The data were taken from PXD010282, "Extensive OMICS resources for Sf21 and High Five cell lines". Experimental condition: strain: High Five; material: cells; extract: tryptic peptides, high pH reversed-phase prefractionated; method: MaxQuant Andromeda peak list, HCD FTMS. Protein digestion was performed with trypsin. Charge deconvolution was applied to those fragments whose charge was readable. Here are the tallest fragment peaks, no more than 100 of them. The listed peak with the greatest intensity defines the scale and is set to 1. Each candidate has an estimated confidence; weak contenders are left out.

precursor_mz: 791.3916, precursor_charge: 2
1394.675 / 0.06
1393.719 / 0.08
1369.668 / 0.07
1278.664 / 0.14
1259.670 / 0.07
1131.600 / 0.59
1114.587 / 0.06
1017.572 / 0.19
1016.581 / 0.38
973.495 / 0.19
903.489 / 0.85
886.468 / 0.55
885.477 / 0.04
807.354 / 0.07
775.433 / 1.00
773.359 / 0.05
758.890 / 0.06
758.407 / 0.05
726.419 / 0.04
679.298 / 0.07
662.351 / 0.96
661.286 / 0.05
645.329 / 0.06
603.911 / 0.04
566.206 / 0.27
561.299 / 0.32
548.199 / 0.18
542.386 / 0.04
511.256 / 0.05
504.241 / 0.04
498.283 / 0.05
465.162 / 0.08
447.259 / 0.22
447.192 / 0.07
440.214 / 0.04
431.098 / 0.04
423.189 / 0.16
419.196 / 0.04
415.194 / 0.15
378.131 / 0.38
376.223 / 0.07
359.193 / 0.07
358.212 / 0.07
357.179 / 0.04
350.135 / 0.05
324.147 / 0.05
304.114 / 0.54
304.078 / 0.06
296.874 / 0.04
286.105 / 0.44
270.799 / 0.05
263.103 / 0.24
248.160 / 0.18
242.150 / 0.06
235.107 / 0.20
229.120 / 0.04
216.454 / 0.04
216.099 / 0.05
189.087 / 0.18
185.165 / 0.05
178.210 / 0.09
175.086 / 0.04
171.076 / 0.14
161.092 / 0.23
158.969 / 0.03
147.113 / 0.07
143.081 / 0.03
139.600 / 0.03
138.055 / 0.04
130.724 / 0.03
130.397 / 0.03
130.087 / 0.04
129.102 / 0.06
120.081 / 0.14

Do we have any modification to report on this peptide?
No, nothing to report.

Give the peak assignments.
147.113 -> y1, 248.160 -> y2, 376.223 -> y3, 447.259 -> y4, 561.299 -> y5, 662.351 -> y6, 775.433 -> y7, 903.489 -> y8, 1016.581 -> y9, 1131.600 -> y10, 1278.664 -> y11, 1393.719 -> y12, 189.087 -> b2, 304.114 -> b3, 566.206 -> b5, 679.298 -> b6, 807.354 -> b7, 129.102 -> y1-H2O, 130.087 -> y1-NH3, 358.212 -> y3-H2O, 359.193 -> y3-NH3, 645.329 -> y6-NH3, 758.407 -> y7-NH3, 885.477 -> y8-H2O, 886.468 -> y8-NH3, 1114.587 -> y10-NH3, 171.076 -> b2-H2O, 286.105 -> b3-H2O, 548.199 -> b5-H2O, 661.286 -> b6-H2O, 161.092 -> a2, 216.099 -> internal-TN, 229.120 -> internal-DL, 235.107 -> internal-DF-CO, 242.150 -> internal-LQ, 263.103 -> internal-DF, 350.135 -> internal-SDF, 357.179 -> internal-DLQ, 378.131 -> internal-DFD, 415.194 -> internal-TNAQ, 465.162 -> internal-SDFD, 120.081 -> F immonium

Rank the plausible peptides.
1. TSDFDLQITNAQTK (0.99)